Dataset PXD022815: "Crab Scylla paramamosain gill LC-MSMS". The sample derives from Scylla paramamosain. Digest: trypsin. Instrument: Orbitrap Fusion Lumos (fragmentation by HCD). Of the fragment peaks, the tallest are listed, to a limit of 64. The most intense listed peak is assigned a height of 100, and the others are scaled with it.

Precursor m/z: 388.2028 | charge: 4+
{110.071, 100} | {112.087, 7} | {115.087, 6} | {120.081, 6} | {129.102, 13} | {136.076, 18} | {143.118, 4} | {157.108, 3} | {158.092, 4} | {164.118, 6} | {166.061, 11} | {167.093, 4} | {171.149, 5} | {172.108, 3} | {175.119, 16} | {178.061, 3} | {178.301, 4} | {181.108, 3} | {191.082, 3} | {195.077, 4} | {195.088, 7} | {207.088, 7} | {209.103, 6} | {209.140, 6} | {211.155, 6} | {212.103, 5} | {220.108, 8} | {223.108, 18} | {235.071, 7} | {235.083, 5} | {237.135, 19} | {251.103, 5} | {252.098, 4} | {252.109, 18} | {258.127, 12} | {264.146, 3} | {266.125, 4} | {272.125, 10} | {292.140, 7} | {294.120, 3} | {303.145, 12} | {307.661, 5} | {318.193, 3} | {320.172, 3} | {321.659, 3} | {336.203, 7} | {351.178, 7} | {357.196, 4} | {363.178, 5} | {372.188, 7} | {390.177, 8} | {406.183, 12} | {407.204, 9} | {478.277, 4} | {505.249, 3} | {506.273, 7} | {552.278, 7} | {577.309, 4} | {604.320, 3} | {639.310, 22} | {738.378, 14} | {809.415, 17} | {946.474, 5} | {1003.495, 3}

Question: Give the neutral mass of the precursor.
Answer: 1548.782 Da, the result of (m/z minus 1.00728) times 4.

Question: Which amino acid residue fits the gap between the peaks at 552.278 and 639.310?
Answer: Measured gap 87.032 versus residue mass 87.032: a match to serine (S).

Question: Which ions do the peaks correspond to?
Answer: y(4) = 552.28, y(5) +S = 639.31, y(6) +V = 738.38, y(7) +A = 809.42, y(8) +H = 946.47, y(9) +G = 1003.50, b(3) +VVH = 336.20, b(6) +NPG = 604.32, y(3)-17 = 372.19, b(3)-18 = 318.19, a(2) = 171.15, internal GHA = 266.13, internal PGH = 292.14, internal VHN = 351.18, internal PGHA = 363.18, internal HNPG = 406.18, internal SYR = 407.20, internal VSYR = 506.27, imm H = 110.07, imm R-17 = 112.09, imm Y = 136.08

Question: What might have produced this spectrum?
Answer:
  VVHNPGHAVSYRVD | 0.95

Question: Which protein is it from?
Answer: Cuticle protein 6 (O3P69_007025, A0AAW0V197), residues 244 to 257.

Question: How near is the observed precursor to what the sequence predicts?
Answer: The calculated m/z is 388.2022, so the error is +1.5 ppm.